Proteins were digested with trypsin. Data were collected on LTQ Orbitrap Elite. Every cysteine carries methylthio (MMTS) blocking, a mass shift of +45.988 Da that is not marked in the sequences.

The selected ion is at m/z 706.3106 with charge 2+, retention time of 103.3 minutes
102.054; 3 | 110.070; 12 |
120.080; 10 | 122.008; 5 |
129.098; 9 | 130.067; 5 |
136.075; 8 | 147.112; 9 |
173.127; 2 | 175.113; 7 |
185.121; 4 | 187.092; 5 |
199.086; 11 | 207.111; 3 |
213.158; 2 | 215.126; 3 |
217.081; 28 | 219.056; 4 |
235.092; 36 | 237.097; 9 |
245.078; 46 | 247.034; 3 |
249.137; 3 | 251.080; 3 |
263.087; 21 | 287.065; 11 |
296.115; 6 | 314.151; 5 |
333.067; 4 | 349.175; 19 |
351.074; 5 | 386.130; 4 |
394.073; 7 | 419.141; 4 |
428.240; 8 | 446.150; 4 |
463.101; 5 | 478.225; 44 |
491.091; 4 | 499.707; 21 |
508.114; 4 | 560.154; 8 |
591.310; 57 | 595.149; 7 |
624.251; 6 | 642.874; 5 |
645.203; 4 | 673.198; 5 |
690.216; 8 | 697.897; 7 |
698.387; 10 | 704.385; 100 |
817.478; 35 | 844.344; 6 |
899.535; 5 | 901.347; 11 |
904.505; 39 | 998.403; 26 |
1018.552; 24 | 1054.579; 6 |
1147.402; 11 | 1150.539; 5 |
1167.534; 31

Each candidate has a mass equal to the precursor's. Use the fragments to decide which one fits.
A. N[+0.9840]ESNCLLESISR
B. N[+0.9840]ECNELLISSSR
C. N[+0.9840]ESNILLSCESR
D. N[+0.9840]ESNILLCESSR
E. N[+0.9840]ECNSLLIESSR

Final answer: E, N[+0.9840]ECNSLLIESSR.

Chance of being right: 0.95
Peak annotations: imm E at 102.05, a2 at 217.08, b2 at 245.08, b3 at 394.07, y4 at 478.23, b4-NH3 at 491.09, b4 at 508.11, y5 at 591.31, b5 at 595.15, b6-H2O at 690.22, y7 at 817.48, y8 at 904.51, y9 at 1018.55